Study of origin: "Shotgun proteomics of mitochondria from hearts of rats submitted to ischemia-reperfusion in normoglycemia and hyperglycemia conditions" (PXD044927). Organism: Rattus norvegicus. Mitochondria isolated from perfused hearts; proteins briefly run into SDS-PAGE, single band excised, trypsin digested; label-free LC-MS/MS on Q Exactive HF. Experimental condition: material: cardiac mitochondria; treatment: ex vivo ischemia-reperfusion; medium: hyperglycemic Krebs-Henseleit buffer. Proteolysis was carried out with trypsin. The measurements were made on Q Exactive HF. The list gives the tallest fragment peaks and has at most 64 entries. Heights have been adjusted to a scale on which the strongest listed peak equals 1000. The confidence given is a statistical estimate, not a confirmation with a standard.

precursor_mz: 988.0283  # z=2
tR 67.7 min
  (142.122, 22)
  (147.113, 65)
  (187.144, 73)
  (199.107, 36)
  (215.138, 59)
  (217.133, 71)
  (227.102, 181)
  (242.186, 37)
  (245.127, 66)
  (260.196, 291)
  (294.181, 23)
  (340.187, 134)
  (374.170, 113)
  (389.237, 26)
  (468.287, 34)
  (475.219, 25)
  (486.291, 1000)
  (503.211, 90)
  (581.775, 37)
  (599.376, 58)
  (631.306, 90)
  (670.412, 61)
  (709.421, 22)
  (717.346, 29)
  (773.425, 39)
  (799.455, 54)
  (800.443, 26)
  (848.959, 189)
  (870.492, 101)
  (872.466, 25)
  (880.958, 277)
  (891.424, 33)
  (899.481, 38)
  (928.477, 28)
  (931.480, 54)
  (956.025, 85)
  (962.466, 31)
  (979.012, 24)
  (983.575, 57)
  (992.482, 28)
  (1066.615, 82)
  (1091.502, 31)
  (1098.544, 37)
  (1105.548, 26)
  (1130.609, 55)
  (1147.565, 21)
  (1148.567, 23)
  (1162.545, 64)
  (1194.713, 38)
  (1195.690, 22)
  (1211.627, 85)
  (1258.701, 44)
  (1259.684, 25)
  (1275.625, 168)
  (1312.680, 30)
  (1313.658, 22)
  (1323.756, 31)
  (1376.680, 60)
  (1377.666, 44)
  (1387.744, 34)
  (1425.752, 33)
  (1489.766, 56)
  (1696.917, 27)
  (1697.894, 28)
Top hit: ITPFEEKM[Oxidation]IAEAIPELK, 0.99
Mods: oxidation on M8
Molecular formula: C90H147N19O28S
Monoisotopic mass: 1974.0384 Da
Precursor mass error: +1.9 ppm
Share of listed intensity explained: 83%
Cleavages seen: 14 of 16
Precursor neutral mass: 1974.042 Da
Order taken from the database: P3-E5
What each peak is: 147.113 is y(1), 187.144 is a(2), 199.107 is int TP, 215.138 is b(2), 217.133 is int PF-CO, 227.102 is int PE, 242.186 is y(2)-H2O, 245.127 is int PF, 260.196 is y(2), 294.181 is b(3)-H2O, 340.187 is int IPE, 374.170 is int PFE, 389.237 is y(3), 475.219 is int TPFE, 486.291 is y(4), 503.211 is int PFEE, 599.376 is y(5), 631.306 is int PFEEK, 670.412 is y(6), 717.346 is b(6), 799.455 is y(7), 848.959 is y(15)-CH4SO++, 870.492 is y(8), 880.958 is y(15)++, 899.481 is y(16)-CH4SO++, 928.477 is b(8)-CH4SO, 931.480 is y(16)++, 956.025 is precursor-CH4SO++, 979.012 is precursor-H2O++, 983.575 is y(9), 992.482 is b(8), 1066.615 is y(10)-CH4SO, 1105.548 is b(9), 1130.609 is y(10), 1194.713 is y(11)-CH4SO, 1258.701 is y(11), 1312.680 is b(12)-CH4SO, 1323.756 is y(12)-CH4SO, 1376.680 is b(12), 1387.744 is y(12), 1425.752 is b(13)-CH4SO, 1489.766 is b(13), 1696.917 is y(15)-CH4SO